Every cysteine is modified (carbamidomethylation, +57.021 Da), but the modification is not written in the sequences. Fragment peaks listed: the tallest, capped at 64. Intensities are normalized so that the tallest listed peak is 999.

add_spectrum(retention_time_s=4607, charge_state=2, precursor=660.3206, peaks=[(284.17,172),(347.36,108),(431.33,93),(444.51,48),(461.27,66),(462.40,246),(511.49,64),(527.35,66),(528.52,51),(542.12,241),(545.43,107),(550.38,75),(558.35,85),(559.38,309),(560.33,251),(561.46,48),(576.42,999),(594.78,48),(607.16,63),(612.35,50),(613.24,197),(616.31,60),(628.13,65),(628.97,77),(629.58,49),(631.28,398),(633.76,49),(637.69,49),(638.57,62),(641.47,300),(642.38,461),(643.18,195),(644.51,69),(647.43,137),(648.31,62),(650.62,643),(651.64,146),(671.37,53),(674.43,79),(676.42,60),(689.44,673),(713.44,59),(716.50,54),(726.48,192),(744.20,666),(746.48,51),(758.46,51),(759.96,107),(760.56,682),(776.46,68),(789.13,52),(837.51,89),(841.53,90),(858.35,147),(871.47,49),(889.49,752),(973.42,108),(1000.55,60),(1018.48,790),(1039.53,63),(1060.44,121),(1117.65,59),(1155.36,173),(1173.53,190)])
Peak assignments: 347.36 -> y(3) +SIK, 462.40 -> y(4) +D, 576.42 -> y(5) +N, 689.44 -> y(6) +I, 760.56 -> y(7) +A, 889.49 -> y(8) +E, 1018.48 -> y(9) +E, 1117.65 -> y(10) +V, 559.38 -> y(10)^2+, 431.33 -> b(4), 631.28 -> b(6) +EA, 858.35 -> b(8) +IN, 973.42 -> b(9) +D, 1060.44 -> b(10) +S, 1173.53 -> b(11) +I, 558.35 -> y(5)-H2O, 671.37 -> y(6)-H2O, 871.47 -> y(8)-H2O, 1000.55 -> y(9)-H2O, 284.17 -> b(3)-H2O, 542.12 -> b(5)-H2O, 613.24 -> b(6)-H2O
Shortlist: {"DSVEEAINDSIK": 0.99}
Calculated mass: 1318.6252 Da | Precursor mass error: +1.1 ppm | Bonds covered: 10 of 11 | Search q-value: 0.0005 | Protein's organism: Saccharomyces cerevisiae | Order not fixed by the main ion series: D1-S2

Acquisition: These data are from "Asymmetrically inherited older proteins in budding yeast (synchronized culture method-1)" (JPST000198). Origin (species): Saccharomyces cerevisiae. Sample details: material: mother cells; treatment: alpha-factor synchronization; time: one cell cycle after G1 release; fraction: fraction 1. Digestion of the proteins employed trypsin. Acquisition instrument: LTQ Orbitrap. Fragment tolerance: 0.5 m/z.